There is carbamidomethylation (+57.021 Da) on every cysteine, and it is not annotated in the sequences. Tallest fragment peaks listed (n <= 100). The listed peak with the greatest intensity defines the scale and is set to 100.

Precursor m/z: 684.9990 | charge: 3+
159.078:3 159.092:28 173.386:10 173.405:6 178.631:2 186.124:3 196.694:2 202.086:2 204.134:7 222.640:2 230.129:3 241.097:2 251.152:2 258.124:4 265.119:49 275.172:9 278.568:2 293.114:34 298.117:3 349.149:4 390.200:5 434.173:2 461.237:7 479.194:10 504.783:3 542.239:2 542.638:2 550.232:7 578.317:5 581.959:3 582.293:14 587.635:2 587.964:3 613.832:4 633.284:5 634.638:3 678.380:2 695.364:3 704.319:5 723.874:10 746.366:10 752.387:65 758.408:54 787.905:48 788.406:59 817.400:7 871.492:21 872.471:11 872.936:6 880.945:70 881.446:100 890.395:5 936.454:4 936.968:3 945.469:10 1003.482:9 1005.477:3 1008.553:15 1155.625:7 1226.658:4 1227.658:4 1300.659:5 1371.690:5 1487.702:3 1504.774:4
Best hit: YEWAGGYAFHLPTVADAGK - 99%
PTMs: none; Share of listed intensity explained: 82%; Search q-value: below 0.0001; From protein: Uncharacterized protein (FEAC_09450, A0A0D8FVC6); Protein's organism: Ferrimicrobium acidiphilum; Neutral mass: 2051.975 Da; Specificity: one end was not made by the enzyme
Peak annotations:
  159.092 Imm-W
  186.124 y2-H2O
  204.134 y2
  230.129 int WA-CO
  251.152 int HL
  258.124 int WA
  265.119 a2
  275.172 y3
  293.114 b2
  349.149 int AGGY
  390.200 y4
  461.237 y5
  479.194 b3
  504.783 y10²⁺
  550.232 b4
  578.317 y11²⁺
  587.635 y17³⁺
  613.832 y12²⁺
  695.364 y13²⁺
  723.874 y14²⁺
  752.387 y15²⁺
  758.408 y8
  787.905 y16²⁺
  788.406 y16²⁺ M+1
  871.492 y9
  880.945 y17²⁺
  881.446 y17²⁺ M+1
  936.454 y18-H2O²⁺
  945.469 y18²⁺
  1008.553 y10
  1155.625 y11
  1226.658 y12
  1227.658 y12 M+1

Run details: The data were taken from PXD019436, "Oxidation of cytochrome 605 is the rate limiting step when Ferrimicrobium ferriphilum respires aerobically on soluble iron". The sample material stems from Ferrimicrobium acidiphilum DSM 19497. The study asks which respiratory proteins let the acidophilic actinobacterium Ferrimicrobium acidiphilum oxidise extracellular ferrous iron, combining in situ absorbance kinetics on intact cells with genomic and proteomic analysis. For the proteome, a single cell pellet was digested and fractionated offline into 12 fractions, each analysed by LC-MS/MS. Sample details: run type: fraction series; strain: DSM 19497; material: cells; fraction: basic reverse phase fraction 01. Digested with trypsin. The peptide ions were fragmented by HCD; the mass spectrometer was Orbitrap Fusion.